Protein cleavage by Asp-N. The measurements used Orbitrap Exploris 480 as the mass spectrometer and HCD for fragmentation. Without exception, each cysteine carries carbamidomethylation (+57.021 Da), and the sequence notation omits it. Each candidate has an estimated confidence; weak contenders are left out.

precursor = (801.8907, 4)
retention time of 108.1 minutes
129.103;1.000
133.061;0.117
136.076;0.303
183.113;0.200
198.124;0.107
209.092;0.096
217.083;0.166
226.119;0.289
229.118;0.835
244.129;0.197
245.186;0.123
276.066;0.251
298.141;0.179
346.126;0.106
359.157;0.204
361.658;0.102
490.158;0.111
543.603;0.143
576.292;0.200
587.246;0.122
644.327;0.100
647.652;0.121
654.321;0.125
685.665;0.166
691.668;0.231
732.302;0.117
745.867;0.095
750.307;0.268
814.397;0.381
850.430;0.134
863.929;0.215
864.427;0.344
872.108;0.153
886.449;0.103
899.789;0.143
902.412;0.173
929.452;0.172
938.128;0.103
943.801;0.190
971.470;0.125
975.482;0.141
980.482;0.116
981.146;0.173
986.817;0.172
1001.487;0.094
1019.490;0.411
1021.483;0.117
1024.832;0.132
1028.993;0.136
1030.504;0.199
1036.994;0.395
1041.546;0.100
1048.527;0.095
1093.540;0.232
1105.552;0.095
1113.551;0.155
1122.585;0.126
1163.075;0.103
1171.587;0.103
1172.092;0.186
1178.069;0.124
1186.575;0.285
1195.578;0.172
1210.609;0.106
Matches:
* DKDGNGYISAAELRHVMTNLGEKLTDEEV [very high]
Chemical formula: C135H218N38O50S
Calculated mass: 3203.5405 Da
Bond coverage: 14 of 28
Observed mass: 3203.534 Da
Annotation: 1019.490 y(9); 1171.587 y(21)^2+; 244.129 b(2); 359.157 b(3); 587.246 b(6); 750.307 b(7); 745.867 b(14)^2+; 814.397 b(15)^2+; 863.929 b(16)^2+; 576.292 b(16)^3+; 929.452 b(17)^2+; 1036.994 b(19)^2+; 691.668 b(19)^3+; 1093.540 b(20)^2+; 1186.575 b(22)^2+; 943.801 b(26)^3+; 986.817 b(27)^3+; 229.118 y(2)-H2O; 1001.487 y(9)-H2O; 1048.527 y(18)-NH3^2+; 1163.075 y(21)-NH3^2+; 226.119 b(2)-H2O; 732.302 b(7)-H2O; 971.470 b(18)-NH3^2+; 1178.069 b(22)-NH3^2+; 217.083 internal TD; 346.126 internal TDE; 136.076 immonium Y; 864.427 b(16)^2+ isotope; 1172.092 y(21)^2+ isotope